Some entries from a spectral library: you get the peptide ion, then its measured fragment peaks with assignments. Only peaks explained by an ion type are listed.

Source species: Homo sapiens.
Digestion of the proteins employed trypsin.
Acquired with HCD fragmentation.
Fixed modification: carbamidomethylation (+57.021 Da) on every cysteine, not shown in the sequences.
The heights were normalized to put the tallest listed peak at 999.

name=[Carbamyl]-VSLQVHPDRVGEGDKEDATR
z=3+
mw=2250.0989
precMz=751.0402
#m/e	int	label
143.081	113	b1
173.129	72	SL-CO internal
175.119	201	y1
201.124	54	SL internal
212.102	63	b2-H2O
230.113	274	b2
242.149	81	LQ internal
325.187	235	b3-H2O
329.181	154	SLQ internal
343.197	176	b3
347.203	280	y3
428.250	77	SLQV internal
462.230	72	y4
471.255	93	b4
636.977	49	y17³⁺
666.829	182	y12²⁺
674.672	80	y18³⁺
703.680	162	y19³⁺
707.378	79	b6
719.369	196	y6
724.341	70	y13²⁺
745.366	77	precursor-NH3³⁺
763.860	59	y14-H2O²⁺
764.355	94	y14-NH3²⁺
772.868	999	y14²⁺
832.392	77	y15-H2O²⁺
832.893	100	y15-H2O²⁺ isotope
841.397	804	y15²⁺
890.931	534	y16²⁺
945.961	62	y17-H2O²⁺
946.448	252	y17-NH3²⁺
954.961	310	y17²⁺
1011.503	97	y18²⁺
1055.017	109	y19²⁺
1055.521	179	y19²⁺ isotope
Certainty: high, 99%